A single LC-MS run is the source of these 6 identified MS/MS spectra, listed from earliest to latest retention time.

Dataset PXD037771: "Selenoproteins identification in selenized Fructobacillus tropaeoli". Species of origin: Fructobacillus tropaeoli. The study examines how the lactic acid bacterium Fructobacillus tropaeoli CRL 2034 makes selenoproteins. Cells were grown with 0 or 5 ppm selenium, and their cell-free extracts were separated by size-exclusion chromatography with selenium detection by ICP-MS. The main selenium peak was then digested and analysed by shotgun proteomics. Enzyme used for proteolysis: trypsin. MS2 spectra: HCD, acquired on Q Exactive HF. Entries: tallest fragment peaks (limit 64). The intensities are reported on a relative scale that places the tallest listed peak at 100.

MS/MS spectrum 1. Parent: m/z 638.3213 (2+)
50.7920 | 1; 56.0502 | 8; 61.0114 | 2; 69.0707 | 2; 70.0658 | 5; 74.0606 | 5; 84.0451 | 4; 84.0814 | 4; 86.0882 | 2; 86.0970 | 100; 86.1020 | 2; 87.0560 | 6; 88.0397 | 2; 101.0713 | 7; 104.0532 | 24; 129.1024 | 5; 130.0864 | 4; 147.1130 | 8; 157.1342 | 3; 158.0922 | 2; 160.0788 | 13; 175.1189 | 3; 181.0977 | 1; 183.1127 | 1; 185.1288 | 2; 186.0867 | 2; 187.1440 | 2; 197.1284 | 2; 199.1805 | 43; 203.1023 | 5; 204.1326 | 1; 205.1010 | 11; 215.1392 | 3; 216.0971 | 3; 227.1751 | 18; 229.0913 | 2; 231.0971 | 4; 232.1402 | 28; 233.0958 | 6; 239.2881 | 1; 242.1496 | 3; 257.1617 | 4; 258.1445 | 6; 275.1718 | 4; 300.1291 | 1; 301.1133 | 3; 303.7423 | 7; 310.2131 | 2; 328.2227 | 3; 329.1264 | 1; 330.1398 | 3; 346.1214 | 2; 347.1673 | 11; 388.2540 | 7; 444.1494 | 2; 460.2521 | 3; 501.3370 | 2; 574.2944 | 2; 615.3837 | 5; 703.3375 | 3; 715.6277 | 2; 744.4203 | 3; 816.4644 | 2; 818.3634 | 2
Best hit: MTNNAENILQK
Estimated confidence: 0.99
Lower-ranked matches: n/a
Molecular formula: C52H90N16O19S | Precursor mass error: -0.7 ppm | Protein's organism: Fructobacillus tropaeoli | Order not fixed by the main ion series: M1-T2, N3-A5
Peaks accounted for:
50.7920 | 1 (unknown); 56.0502 | 8 (unknown); 61.0114 | 2 (unknown); 69.0707 | 2 (unknown); 70.0658 | 5 (unknown); 74.0606 | 5 (imm. T); 84.0451 | 4 (imm. E-H2O); 84.0814 | 4 (imm. K-NH3); 86.0882 | 2 (unknown); 86.0970 | 100 (imm. L/I); 86.1020 | 2 (unknown); 87.0560 | 6 (imm. N); 88.0397 | 2 (unknown); 101.0713 | 7 (imm. Q); 104.0532 | 24 (imm. M); 129.1024 | 5 (y1-H2O+); 130.0864 | 4 (y1-NH3+); 147.1130 | 8 (y1+); 157.1342 | 3 (unknown); 158.0922 | 2 (internal-NA-CO); 160.0788 | 13 (unknown); 175.1189 | 3 (unknown); 181.0977 | 1 (unknown); 183.1127 | 1 (unknown); 185.1288 | 2 (unknown); 186.0867 | 2 (internal-NA); 187.1440 | 2 (unknown); 197.1284 | 2 (unknown); 199.1805 | 43 (internal-IL-CO); 203.1023 | 5 (unknown); 204.1326 | 1 (unknown); 205.1010 | 11 (a2+); 215.1392 | 3 (unknown); 216.0971 | 3 (internal-TN); 227.1751 | 18 (internal-IL); 229.0913 | 2 (internal-NN); 231.0971 | 4 (unknown); 232.1402 | 28 (unknown); 233.0958 | 6 (b2+); 239.2881 | 1 (unknown); 242.1496 | 3 (internal-LQ); 257.1617 | 4 (y2-H2O+); 258.1445 | 6 (y2-NH3+); 275.1718 | 4 (y2+); 300.1291 | 1 (internal-NNA); 301.1133 | 3 (unknown); 303.7423 | 7 (unknown); 310.2131 | 2 (unknown); 328.2227 | 3 (unknown); 329.1264 | 1 (b3-H2O+); 330.1398 | 3 (internal-TNN); 346.1214 | 2 (unknown); 347.1673 | 11 (unknown); 388.2540 | 7 (y3+); 444.1494 | 2 (unknown); 460.2521 | 3 (unknown); 501.3370 | 2 (y4+); 574.2944 | 2 (unknown); 615.3837 | 5 (y5+); 703.3375 | 3 (unknown); 715.6277 | 2 (unknown); 744.4203 | 3 (y6+); 816.4644 | 2 (unknown); 818.3634 | 2 (unknown)

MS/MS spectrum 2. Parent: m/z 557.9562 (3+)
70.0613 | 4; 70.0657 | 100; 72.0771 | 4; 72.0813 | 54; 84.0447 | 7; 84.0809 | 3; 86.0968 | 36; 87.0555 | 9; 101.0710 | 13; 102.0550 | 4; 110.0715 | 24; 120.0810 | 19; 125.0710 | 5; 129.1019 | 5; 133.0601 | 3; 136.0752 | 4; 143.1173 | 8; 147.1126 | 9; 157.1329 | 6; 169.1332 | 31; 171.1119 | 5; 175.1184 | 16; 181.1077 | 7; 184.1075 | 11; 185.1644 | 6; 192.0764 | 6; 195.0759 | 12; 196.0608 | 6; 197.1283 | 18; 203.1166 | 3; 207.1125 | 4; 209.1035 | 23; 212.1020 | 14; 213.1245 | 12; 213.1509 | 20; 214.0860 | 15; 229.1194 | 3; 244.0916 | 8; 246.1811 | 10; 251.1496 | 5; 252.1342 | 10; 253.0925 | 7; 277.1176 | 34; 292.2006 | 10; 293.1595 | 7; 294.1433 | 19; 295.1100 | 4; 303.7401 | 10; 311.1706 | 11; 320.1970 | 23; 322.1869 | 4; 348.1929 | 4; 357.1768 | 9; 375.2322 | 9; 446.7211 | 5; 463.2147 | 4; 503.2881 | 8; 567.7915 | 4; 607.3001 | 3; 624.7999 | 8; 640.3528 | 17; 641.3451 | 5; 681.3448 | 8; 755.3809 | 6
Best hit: NPVLDQLHDHQSIR
Estimated confidence: 0.99
Lower-ranked matches: n/a
Molecular formula: C71H114N24O23 | Precursor mass error: -1.3 ppm | Order not fixed by the main ion series: N1-P2, D5-L7, S12-I13
Peaks accounted for:
70.0613 | 4 (unknown); 70.0657 | 100 (imm. P); 72.0771 | 4 (unknown); 72.0813 | 54 (imm. V); 84.0447 | 7 (imm. Q-NH3); 84.0809 | 3 (unknown); 86.0968 | 36 (imm. L/I); 87.0555 | 9 (a1+); 101.0710 | 13 (imm. Q); 102.0550 | 4 (unknown); 110.0715 | 24 (imm. H); 120.0810 | 19 (unknown); 125.0710 | 5 (unknown); 129.1019 | 5 (unknown); 133.0601 | 3 (unknown); 136.0752 | 4 (unknown); 143.1173 | 8 (unknown); 147.1126 | 9 (unknown); 157.1329 | 6 (unknown); 169.1332 | 31 (internal-PV-CO); 171.1119 | 5 (unknown); 175.1184 | 16 (y1+); 181.1077 | 7 (unknown); 184.1075 | 11 (a2+); 185.1644 | 6 (unknown); 192.0764 | 6 (unknown); 195.0759 | 12 (b2-NH3+); 196.0608 | 6 (unknown); 197.1283 | 18 (internal-PV); 203.1166 | 3 (unknown); 207.1125 | 4 (unknown); 209.1035 | 23 (unknown); 212.1020 | 14 (b2+); 213.1245 | 12 (unknown); 213.1509 | 20 (unknown); 214.0860 | 15 (unknown); 229.1194 | 3 (internal-LD); 244.0916 | 8 (internal-DQ); 246.1811 | 10 (unknown); 251.1496 | 5 (internal-LH); 252.1342 | 10 (unknown); 253.0925 | 7 (internal-HD); 277.1176 | 34 (unknown); 292.2006 | 10 (unknown); 293.1595 | 7 (b3-H2O+); 294.1433 | 19 (b3-NH3+); 295.1100 | 4 (unknown); 303.7401 | 10 (unknown); 311.1706 | 11 (b3+); 320.1970 | 23 (unknown); 322.1869 | 4 (unknown); 348.1929 | 4 (unknown); 357.1768 | 9 (internal-LDQ); 375.2322 | 9 (y3+); 446.7211 | 5 (y7++); 463.2147 | 4 (unknown); 503.2881 | 8 (y4+); 567.7915 | 4 (unknown); 607.3001 | 3 (unknown); 624.7999 | 8 (y10++); 640.3528 | 17 (y5+); 641.3451 | 5 (unknown); 681.3448 | 8 (y11++); 755.3809 | 6 (y6+)

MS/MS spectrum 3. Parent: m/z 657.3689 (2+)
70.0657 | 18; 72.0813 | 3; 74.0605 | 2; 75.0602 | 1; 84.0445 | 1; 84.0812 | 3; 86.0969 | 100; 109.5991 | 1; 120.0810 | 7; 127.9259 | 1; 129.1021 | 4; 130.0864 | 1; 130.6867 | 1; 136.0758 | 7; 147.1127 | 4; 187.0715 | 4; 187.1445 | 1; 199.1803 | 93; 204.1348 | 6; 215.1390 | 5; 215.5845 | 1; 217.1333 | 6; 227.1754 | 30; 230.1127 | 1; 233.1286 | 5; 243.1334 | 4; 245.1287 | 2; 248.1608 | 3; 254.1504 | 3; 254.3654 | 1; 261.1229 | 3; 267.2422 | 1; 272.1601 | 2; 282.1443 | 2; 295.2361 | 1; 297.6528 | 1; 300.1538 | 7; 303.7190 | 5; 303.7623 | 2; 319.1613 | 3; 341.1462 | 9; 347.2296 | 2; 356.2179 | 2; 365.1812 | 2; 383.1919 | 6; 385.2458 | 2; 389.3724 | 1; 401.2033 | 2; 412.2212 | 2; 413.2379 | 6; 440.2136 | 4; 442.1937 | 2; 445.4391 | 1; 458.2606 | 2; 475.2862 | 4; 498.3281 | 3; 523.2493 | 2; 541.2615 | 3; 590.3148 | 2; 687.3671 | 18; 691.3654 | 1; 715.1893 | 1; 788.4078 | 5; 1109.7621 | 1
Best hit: LIEGLTPDQVTK
Estimated confidence: 0.99
Lower-ranked matches: n/a
Molecular formula: C58H100N14O20 | Precursor mass error: -0.4 ppm | Protein's organism: Fructobacillus tropaeoli | Order not fixed by the main ion series: none
Peaks accounted for:
70.0657 | 18 (imm. P); 72.0813 | 3 (imm. V); 74.0605 | 2 (imm. T); 75.0602 | 1 (unknown); 84.0445 | 1 (imm. E-H2O); 84.0812 | 3 (imm. K-NH3); 86.0969 | 100 (imm. L/I); 109.5991 | 1 (unknown); 120.0810 | 7 (unknown); 127.9259 | 1 (unknown); 129.1021 | 4 (y1-H2O+); 130.0864 | 1 (y1-NH3+); 130.6867 | 1 (unknown); 136.0758 | 7 (unknown); 147.1127 | 4 (y1+); 187.0715 | 4 (internal-EG); 187.1445 | 1 (internal-LT-CO); 199.1803 | 93 (a2+); 204.1348 | 6 (unknown); 215.1390 | 5 (internal-LT); 215.5845 | 1 (unknown); 217.1333 | 6 (unknown); 227.1754 | 30 (b2+); 230.1127 | 1 (unknown); 233.1286 | 5 (unknown); 243.1334 | 4 (internal-IE); 245.1287 | 2 (unknown); 248.1608 | 3 (y2+); 254.1504 | 3 (internal-GLT-H2O); 254.3654 | 1 (unknown); 261.1229 | 3 (unknown); 267.2422 | 1 (unknown); 272.1601 | 2 (internal-GLT); 282.1443 | 2 (internal-IEG-H2O); 295.2361 | 1 (unknown); 297.6528 | 1 (unknown); 300.1538 | 7 (internal-IEG); 303.7190 | 5 (unknown); 303.7623 | 2 (unknown); 319.1613 | 3 (unknown); 341.1462 | 9 (internal-PDQ); 347.2296 | 2 (y3+); 356.2179 | 2 (b3+); 365.1812 | 2 (unknown); 383.1919 | 6 (unknown); 385.2458 | 2 (a4+); 389.3724 | 1 (unknown); 401.2033 | 2 (internal-EGLT); 412.2212 | 2 (unknown); 413.2379 | 6 (b4+); 440.2136 | 4 (internal-PDQV); 442.1937 | 2 (internal-TPDQ); 445.4391 | 1 (unknown); 458.2606 | 2 (y4-NH3+); 475.2862 | 4 (y4+); 498.3281 | 3 (unknown); 523.2493 | 2 (unknown); 541.2615 | 3 (internal-PDQVT); 590.3148 | 2 (y5+); 687.3671 | 18 (y6+); 691.3654 | 1 (unknown); 715.1893 | 1 (unknown); 788.4078 | 5 (y7+); 1109.7621 | 1 (unknown)

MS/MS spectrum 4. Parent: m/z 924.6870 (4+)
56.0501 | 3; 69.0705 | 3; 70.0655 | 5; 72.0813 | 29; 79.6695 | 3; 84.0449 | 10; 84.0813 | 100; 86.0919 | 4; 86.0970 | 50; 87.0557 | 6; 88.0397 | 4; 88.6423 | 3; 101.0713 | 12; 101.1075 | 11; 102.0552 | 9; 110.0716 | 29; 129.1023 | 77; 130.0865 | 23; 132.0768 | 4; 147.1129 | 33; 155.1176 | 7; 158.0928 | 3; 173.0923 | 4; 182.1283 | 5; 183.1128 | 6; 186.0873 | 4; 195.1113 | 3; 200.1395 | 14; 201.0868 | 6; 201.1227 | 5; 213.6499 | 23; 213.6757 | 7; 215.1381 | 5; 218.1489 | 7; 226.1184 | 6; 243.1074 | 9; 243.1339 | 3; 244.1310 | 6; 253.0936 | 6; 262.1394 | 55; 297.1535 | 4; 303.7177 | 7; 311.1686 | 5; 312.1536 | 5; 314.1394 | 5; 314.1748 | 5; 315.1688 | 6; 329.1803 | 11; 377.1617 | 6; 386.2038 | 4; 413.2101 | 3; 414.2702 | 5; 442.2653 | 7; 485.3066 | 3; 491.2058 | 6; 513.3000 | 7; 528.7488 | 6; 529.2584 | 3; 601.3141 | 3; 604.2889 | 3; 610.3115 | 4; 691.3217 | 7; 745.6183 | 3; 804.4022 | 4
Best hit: KAELANQVVDQEDQDRNDIEISEHDLSLNDDK
Estimated confidence: 0.90
Lower-ranked matches: n/a
Molecular formula: C151H243N45O63 | Precursor mass error: -0.1 ppm | Protein's organism: Fructobacillus tropaeoli | Order not fixed by the main ion series: K1-A2, Q7-E23, H24-D25
Peaks accounted for:
56.0501 | 3 (unknown); 69.0705 | 3 (unknown); 70.0655 | 5 (unknown); 72.0813 | 29 (imm. V); 79.6695 | 3 (unknown); 84.0449 | 10 (imm. E-H2O); 84.0813 | 100 (imm. K-NH3); 86.0919 | 4 (unknown); 86.0970 | 50 (imm. L/I); 87.0557 | 6 (imm. N); 88.0397 | 4 (imm. D); 88.6423 | 3 (unknown); 101.0713 | 12 (imm. Q); 101.1075 | 11 (a1+); 102.0552 | 9 (imm. E); 110.0716 | 29 (imm. H); 129.1023 | 77 (y1-H2O+); 130.0865 | 23 (y1-NH3+); 132.0768 | 4 (unknown); 147.1129 | 33 (y1+); 155.1176 | 7 (unknown); 158.0928 | 3 (internal-AN-CO); 173.0923 | 4 (internal-AE-CO); 182.1283 | 5 (b2-H2O+); 183.1128 | 6 (b2-NH3+); 186.0873 | 4 (internal-AN); 195.1113 | 3 (unknown); 200.1395 | 14 (b2+); 201.0868 | 6 (internal-AE); 201.1227 | 5 (internal-IS); 213.6499 | 23 (unknown); 213.6757 | 7 (unknown); 215.1381 | 5 (internal-EL-CO); 218.1489 | 7 (unknown); 226.1184 | 6 (unknown); 243.1074 | 9 (internal-NQ); 243.1339 | 3 (internal-EL); 244.1310 | 6 (y2-H2O+); 253.0936 | 6 (internal-HD); 262.1394 | 55 (y2+); 297.1535 | 4 (unknown); 303.7177 | 7 (unknown); 311.1686 | 5 (b3-H2O+); 312.1536 | 5 (b3-NH3+); 314.1394 | 5 (unknown); 314.1748 | 5 (b6++); 315.1688 | 6 (unknown); 329.1803 | 11 (b3+); 377.1617 | 6 (y3+); 386.2038 | 4 (unknown); 413.2101 | 3 (internal-ANQV); 414.2702 | 5 (a4+); 442.2653 | 7 (b4+); 485.3066 | 3 (a5+); 491.2058 | 6 (y4+); 513.3000 | 7 (b5+); 528.7488 | 6 (y9++); 529.2584 | 3 (unknown); 601.3141 | 3 (unknown); 604.2889 | 3 (y5+); 610.3115 | 4 (b6-NH3+); 691.3217 | 7 (y6+); 745.6183 | 3 (unknown); 804.4022 | 4 (y7+)

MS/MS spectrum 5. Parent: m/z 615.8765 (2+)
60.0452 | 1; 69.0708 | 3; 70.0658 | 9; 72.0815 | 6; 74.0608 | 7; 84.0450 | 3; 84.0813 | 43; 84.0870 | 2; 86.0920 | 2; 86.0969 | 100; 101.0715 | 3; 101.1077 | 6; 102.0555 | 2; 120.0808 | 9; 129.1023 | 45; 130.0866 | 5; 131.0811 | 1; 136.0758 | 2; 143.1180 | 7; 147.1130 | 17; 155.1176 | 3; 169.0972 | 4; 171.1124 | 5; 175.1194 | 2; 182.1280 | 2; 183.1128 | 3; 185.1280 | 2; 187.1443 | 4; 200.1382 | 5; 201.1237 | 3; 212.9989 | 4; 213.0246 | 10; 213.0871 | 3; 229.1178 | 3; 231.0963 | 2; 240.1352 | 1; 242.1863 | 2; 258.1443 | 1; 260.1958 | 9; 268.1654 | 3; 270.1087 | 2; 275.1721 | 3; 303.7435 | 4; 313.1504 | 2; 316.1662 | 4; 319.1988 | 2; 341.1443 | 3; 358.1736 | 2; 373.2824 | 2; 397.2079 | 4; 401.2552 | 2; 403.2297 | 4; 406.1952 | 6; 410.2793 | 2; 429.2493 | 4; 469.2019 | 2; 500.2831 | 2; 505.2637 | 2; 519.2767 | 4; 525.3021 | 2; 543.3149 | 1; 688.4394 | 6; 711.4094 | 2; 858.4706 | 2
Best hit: KATELPAFIIK
Estimated confidence: 0.99
Lower-ranked matches: n/a
Molecular formula: C59H99N13O15 | Precursor mass error: +0.1 ppm | Order not fixed by the main ion series: K1-A2, T3-L5, P6-A7
Peaks accounted for:
60.0452 | 1 (unknown); 69.0708 | 3 (unknown); 70.0658 | 9 (imm. P); 72.0815 | 6 (unknown); 74.0608 | 7 (imm. T); 84.0450 | 3 (imm. E-H2O); 84.0813 | 43 (imm. K-NH3); 84.0870 | 2 (unknown); 86.0920 | 2 (unknown); 86.0969 | 100 (imm. L/I); 101.0715 | 3 (unknown); 101.1077 | 6 (a1+); 102.0555 | 2 (imm. E); 120.0808 | 9 (imm. F); 129.1023 | 45 (y1-H2O+); 130.0866 | 5 (y1-NH3+); 131.0811 | 1 (unknown); 136.0758 | 2 (unknown); 143.1180 | 7 (unknown); 147.1130 | 17 (y1+); 155.1176 | 3 (unknown); 169.0972 | 4 (internal-PA); 171.1124 | 5 (unknown); 175.1194 | 2 (unknown); 182.1280 | 2 (b2-H2O+); 183.1128 | 3 (b2-NH3+); 185.1280 | 2 (unknown); 187.1443 | 4 (unknown); 200.1382 | 5 (b2+); 201.1237 | 3 (unknown); 212.9989 | 4 (unknown); 213.0246 | 10 (unknown); 213.0871 | 3 (internal-TE-H2O); 229.1178 | 3 (unknown); 231.0963 | 2 (internal-TE); 240.1352 | 1 (unknown); 242.1863 | 2 (y2-H2O+); 258.1443 | 1 (unknown); 260.1958 | 9 (y2+); 268.1654 | 3 (unknown); 270.1087 | 2 (unknown); 275.1721 | 3 (unknown); 303.7435 | 4 (unknown); 313.1504 | 2 (unknown); 316.1662 | 4 (internal-PAF); 319.1988 | 2 (unknown); 341.1443 | 3 (unknown); 358.1736 | 2 (unknown); 373.2824 | 2 (y3+); 397.2079 | 4 (unknown); 401.2552 | 2 (unknown); 403.2297 | 4 (unknown); 406.1952 | 6 (unknown); 410.2793 | 2 (unknown); 429.2493 | 4 (internal-LPAF); 469.2019 | 2 (unknown); 500.2831 | 2 (unknown); 505.2637 | 2 (unknown); 519.2767 | 4 (unknown); 525.3021 | 2 (b5-H2O+); 543.3149 | 1 (b5+); 688.4394 | 6 (y6+); 711.4094 | 2 (b7+); 858.4706 | 2 (b8+)

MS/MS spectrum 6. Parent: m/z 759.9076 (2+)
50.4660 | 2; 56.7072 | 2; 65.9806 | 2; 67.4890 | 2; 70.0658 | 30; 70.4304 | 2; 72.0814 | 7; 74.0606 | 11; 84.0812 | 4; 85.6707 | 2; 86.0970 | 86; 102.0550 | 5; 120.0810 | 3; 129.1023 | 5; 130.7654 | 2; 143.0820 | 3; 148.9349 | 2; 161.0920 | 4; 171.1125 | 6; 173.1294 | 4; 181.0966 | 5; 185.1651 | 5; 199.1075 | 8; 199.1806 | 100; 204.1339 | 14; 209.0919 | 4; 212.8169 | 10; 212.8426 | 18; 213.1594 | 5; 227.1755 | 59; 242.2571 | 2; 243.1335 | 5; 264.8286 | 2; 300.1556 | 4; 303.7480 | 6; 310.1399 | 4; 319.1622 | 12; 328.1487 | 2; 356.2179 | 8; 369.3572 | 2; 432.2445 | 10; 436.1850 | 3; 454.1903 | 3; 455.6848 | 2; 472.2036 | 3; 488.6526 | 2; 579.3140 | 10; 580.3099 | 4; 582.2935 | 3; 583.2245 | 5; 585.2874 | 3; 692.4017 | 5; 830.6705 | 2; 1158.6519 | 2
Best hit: LIEPTSGEIFLDGK
Estimated confidence: 0.99
Lower-ranked matches: n/a
Molecular formula: C69H111N15O23 | Precursor mass error: +1.9 ppm | Order not fixed by the main ion series: P4-E8, G13-K14
Peaks accounted for:
50.4660 | 2 (unknown); 56.7072 | 2 (unknown); 65.9806 | 2 (unknown); 67.4890 | 2 (unknown); 70.0658 | 30 (imm. P); 70.4304 | 2 (unknown); 72.0814 | 7 (unknown); 74.0606 | 11 (imm. T); 84.0812 | 4 (imm. K-NH3); 85.6707 | 2 (unknown); 86.0970 | 86 (imm. L/I); 102.0550 | 5 (imm. E); 120.0810 | 3 (imm. F); 129.1023 | 5 (y1-H2O+); 130.7654 | 2 (unknown); 143.0820 | 3 (unknown); 148.9349 | 2 (unknown); 161.0920 | 4 (unknown); 171.1125 | 6 (internal-PT-CO); 173.1294 | 4 (unknown); 181.0966 | 5 (internal-PT-H2O); 185.1651 | 5 (unknown); 199.1075 | 8 (internal-PT); 199.1806 | 100 (a2+); 204.1339 | 14 (y2+); 209.0919 | 4 (unknown); 212.8169 | 10 (unknown); 212.8426 | 18 (unknown); 213.1594 | 5 (unknown); 227.1755 | 59 (b2+); 242.2571 | 2 (unknown); 243.1335 | 5 (internal-IE); 264.8286 | 2 (unknown); 300.1556 | 4 (internal-GEI); 303.7480 | 6 (unknown); 310.1399 | 4 (internal-EPT-H2O); 319.1622 | 12 (y3+); 328.1487 | 2 (internal-EPT); 356.2179 | 8 (b3+); 369.3572 | 2 (unknown); 432.2445 | 10 (y4+); 436.1850 | 3 (unknown); 454.1903 | 3 (unknown); 455.6848 | 2 (unknown); 472.2036 | 3 (internal-PTSGE); 488.6526 | 2 (unknown); 579.3140 | 10 (y5+); 580.3099 | 4 (unknown); 582.2935 | 3 (y11++); 583.2245 | 5 (unknown); 585.2874 | 3 (internal-PTSGEI); 692.4017 | 5 (y6+); 830.6705 | 2 (unknown); 1158.6519 | 2 (unknown)